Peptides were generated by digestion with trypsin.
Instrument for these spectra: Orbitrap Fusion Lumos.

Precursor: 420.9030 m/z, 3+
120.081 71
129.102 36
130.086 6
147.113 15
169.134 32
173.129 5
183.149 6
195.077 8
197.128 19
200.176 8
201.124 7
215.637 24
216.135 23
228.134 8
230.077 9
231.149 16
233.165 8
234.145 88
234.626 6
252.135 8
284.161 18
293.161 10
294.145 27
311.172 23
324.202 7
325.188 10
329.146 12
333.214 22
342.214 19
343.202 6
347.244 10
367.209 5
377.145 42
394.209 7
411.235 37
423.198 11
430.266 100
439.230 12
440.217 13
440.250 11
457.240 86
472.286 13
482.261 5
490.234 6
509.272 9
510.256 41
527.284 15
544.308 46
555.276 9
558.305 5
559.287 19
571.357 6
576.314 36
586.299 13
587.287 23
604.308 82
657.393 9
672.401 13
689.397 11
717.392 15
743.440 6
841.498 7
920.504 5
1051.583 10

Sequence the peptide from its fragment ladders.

The neutral mass is 1259.687 Da for the 3+ precursor at m/z 420.9030.

The y series is read from the C-terminus and starts from water plus a proton (19.018):
y1 147.113: +128.095 = K
y2 234.145: +87.032 = S
y3 333.214: +99.069 = V
y4 430.266: +97.052 = P
y5 544.308: +114.042 = N
y6 657.393: +113.085 = L/I
MH+ - last y ion: 603.30 = a gap that this step does not resolve

b-ion ladder, read starting at the N-terminus, from a single proton (1.007):
b? 342.214: +341.207 = a gap that this step does not resolve
b? 457.240: +115.026 = D
b? 604.308: +147.068 = F
b? 717.392: +113.084 = L/I

Putting the steps together: [341.207 Da]DFLNPVSK. This is not a full sequence. Mass does not tell L from I, so L stands for either.

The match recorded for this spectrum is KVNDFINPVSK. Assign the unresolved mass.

Gap 341.207 -> KVN (341.206)
The whole peptide comes to 1259.687 Da, against 1259.687 measured.

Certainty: 99%
Fragment ions: Imm-F (120.081) | y1-H2O (129.102) | y1-NH3 (130.086) | y1 (147.113) | internal-PV-CO (169.134) | internal-PV (197.128) | a2 (200.176) | y4^2 (215.637) | y2-H2O (216.135) | internal-IN (228.134) | internal-ND (230.077) | y2 (234.145) | internal-PVS (284.161) | b5-NH3^2 (294.145) | internal-NPV (311.172) | b3-H2O (324.202) | b3-NH3 (325.188) | internal-VND (329.146) | y3 (333.214) | b3 (342.214) | internal-NDF (377.145) | y4 (430.266) | b4-H2O (439.230) | b4-NH3 (440.217) | b4 (457.240) | y5-NH3 (527.284) | y5 (544.308) | a5 (576.314) | b5-H2O (586.299) | b5-NH3 (587.287) | b5 (604.308) | y6 (657.393) | a6 (689.397) | b6 (717.392)